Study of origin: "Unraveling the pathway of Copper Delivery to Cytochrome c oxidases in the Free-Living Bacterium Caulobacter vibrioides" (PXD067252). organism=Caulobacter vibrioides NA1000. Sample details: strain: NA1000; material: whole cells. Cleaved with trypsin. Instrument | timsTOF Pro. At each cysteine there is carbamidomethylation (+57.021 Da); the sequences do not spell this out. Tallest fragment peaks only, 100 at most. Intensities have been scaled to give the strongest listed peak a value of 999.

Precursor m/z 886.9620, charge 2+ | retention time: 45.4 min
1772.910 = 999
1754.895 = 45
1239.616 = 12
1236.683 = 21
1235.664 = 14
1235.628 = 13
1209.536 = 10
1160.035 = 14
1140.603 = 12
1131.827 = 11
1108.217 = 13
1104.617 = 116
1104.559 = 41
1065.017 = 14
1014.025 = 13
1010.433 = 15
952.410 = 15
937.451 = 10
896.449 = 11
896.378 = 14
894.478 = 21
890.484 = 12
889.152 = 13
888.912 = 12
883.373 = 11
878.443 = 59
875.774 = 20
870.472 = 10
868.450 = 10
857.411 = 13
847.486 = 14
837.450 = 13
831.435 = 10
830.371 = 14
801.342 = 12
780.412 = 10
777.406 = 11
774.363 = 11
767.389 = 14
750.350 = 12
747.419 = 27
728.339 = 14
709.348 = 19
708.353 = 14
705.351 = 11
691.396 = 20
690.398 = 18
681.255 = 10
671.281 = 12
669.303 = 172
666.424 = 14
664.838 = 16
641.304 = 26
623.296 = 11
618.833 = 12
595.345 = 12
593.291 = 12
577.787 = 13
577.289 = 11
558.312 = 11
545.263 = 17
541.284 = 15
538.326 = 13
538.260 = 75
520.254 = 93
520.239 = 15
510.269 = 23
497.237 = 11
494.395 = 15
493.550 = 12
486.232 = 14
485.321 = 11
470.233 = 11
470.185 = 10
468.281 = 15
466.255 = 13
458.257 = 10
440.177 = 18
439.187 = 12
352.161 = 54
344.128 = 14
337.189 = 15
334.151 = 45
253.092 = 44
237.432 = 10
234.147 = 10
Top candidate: HDVSVMPLGFPTGFLR, confident, 99%
Chemical formula: C82H125N21O21S
Bonds covered: 8 of 15
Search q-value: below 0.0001
Neutral mass: 1771.909 Da
What each peak is: 690.398 = y6 | 837.450 = y7 | 894.478 = y8 | 1104.617 = y10 | 1235.664 = y11 | 253.092 = b2 | 352.161 = b3 | 439.187 = b4 | 538.260 = b5 | 669.303 = b6 | 334.151 = b3-H2O | 520.254 = b5-H2O | 510.269 = a5 | 641.304 = a6 | 878.443 = precursor-NH3 2+ | 1772.910 = precursor